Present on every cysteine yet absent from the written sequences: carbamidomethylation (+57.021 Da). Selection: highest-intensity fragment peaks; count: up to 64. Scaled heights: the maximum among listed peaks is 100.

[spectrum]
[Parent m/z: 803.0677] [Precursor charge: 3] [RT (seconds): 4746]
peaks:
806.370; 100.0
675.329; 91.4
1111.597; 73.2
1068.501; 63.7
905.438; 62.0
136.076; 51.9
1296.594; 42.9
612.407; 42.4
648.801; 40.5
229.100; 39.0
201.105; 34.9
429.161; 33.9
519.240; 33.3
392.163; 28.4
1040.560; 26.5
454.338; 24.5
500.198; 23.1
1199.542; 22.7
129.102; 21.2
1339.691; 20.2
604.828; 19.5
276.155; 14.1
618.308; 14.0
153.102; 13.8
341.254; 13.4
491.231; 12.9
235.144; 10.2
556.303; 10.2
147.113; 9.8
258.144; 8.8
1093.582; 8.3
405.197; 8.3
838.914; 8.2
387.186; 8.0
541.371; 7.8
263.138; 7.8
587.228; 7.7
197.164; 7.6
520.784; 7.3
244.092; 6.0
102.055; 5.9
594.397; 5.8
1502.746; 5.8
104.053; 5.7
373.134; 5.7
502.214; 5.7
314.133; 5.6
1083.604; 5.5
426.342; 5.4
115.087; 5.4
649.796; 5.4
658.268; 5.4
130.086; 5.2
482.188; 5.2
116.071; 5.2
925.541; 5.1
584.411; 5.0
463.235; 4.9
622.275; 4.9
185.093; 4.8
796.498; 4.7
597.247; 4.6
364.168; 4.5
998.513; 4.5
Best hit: KVIISAPSEDAPMYVMGVNEEK (0.99)
Elemental formula: C105H171N25O35S2
Theoretical neutral mass: 2406.1811 Da
Matched intensity: 94%
Backbone bonds with an ion: 18 of 21
Order not shown by the fragments: K1-I3, P7-S8
Ion assignments: 806.370 y7+; 675.329 y6+; 1111.597 b11+; 1068.501 y9+; 905.438 y8+; 136.076 immonium Y; 1296.594 y11+; 612.407 b6+; 648.801 y11++; 229.100 int. PM; 201.105 int. PM-CO; 429.161 int. PSED; 519.240 y4+; 392.163 int. PMY; 1040.560 b10+; 454.338 b4+; 500.198 int. PSEDA; 1199.542 y10+; 129.102 y1-H2O+; 1339.691 b13+; 604.828 b12++; 276.155 y2+; 618.308 y5+; 341.254 b3+; 491.231 int. PMYV; 235.144 int. YV-CO; 556.303 b11++; 147.113 y1+; 258.144 y2-H2O+; 1093.582 b11-H2O+; 405.197 y3+; 387.186 y3-H2O+; 541.371 b5+; 263.138 int. YV; 520.784 b10++; 244.092 int. NE; 102.055 immonium E; 594.397 b6-H2O+; 1502.746 b14+; 104.053 immonium M; 373.134 int. NEE; 502.214 y4-NH3+; 314.133 int. PSE; 1083.604 a11+; 426.342 a4+; 130.086 y1-NH3+; 925.541 b9+; 584.411 a6+; 622.275 int. PMYVM; 185.093 int. PS; 796.498 b8+; 597.247 int. PSEDAP

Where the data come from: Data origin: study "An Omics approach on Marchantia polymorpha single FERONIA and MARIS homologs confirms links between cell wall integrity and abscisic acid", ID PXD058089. Sample organism: Marchantia polymorpha. Conditions of this sample: run type: fraction series; material: thallus with rhizoids; pooled conditions: Tak-1, Tak-2, Mpfer-1, Mpmri-1; extract: strong cation exchange fractionation; fraction: SCX fraction 8. The enzyme used for digestion was trypsin. Setup: Q Exactive Plus, HCD.